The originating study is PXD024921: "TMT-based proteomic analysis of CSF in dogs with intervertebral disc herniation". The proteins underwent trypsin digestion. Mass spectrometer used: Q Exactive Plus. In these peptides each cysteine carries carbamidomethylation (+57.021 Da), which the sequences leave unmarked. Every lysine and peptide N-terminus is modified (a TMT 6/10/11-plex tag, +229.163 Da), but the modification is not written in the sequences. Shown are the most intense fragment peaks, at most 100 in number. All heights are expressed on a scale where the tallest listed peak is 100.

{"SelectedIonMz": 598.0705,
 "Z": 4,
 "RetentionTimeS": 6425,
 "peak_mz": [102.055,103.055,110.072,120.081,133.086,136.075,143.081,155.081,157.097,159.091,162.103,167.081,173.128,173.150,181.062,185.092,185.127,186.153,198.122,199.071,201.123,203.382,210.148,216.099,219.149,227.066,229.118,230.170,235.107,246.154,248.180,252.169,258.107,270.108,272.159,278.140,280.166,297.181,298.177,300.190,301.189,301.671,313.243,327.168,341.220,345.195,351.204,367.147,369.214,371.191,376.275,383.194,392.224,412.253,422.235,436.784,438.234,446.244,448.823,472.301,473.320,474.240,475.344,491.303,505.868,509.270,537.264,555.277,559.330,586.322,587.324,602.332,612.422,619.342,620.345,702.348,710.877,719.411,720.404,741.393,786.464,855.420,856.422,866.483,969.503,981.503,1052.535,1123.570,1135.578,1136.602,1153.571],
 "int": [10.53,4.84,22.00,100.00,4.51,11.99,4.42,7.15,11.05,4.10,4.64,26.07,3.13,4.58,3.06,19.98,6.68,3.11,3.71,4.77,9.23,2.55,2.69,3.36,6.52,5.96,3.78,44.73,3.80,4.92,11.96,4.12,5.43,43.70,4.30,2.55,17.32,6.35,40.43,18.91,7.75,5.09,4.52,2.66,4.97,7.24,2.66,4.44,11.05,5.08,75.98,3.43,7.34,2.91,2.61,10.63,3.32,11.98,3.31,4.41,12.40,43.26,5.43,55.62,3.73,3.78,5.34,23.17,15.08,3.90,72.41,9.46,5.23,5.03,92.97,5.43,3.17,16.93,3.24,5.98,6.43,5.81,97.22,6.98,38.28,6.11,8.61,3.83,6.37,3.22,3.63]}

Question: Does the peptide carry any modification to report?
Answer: Nope.

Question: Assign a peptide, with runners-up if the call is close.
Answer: {"DELPGDLPSLAADFVEDK": "secure"}

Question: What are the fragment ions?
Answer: 376.275 = y1 | 491.303 = y2 | 246.154 = y2²⁺ | 620.345 = y3 | 719.411 = y4 | 866.483 = y5 | 981.503 = y6 | 1052.535 = y7 | 1123.570 = y8 | 710.877 = y11²⁺ | 345.195 = b1 | 474.240 = b2 | 587.324 = b3 | 741.393 = b5 | 856.422 = b6 | 969.503 = b7 | 602.332 = y3-H2O | 301.671 = y3-H2O²⁺ | 351.204 = y4-H2O²⁺ | 1135.578 = b9-H2O | 446.244 = a2 | 559.330 = a3 | 143.081 = int. AA | 155.081 = int. PG | 157.097 = int. PS-CO | 167.081 = int. PS-H2O | 173.128 = int. SL-CO | 185.092 = int. PS | 185.127 = int. LA | 201.123 = int. SL | 229.118 = int. DL | 258.107 = int. AAD | 270.108 = int. PGD | 272.159 = int. SLA | 280.166 = int. LPS-H2O | 298.177 = int. LPS | 369.214 = int. PSLA | 371.191 = int. LAAD | 383.194 = int. LPGD | 555.277 = int. PSLAAD | 102.055 = imm. E | 120.081 = imm. F | 230.170 = cleaved tag

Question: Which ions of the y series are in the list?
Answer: y1, y2, y3, y4, y5, y6, y7, y8 and y11.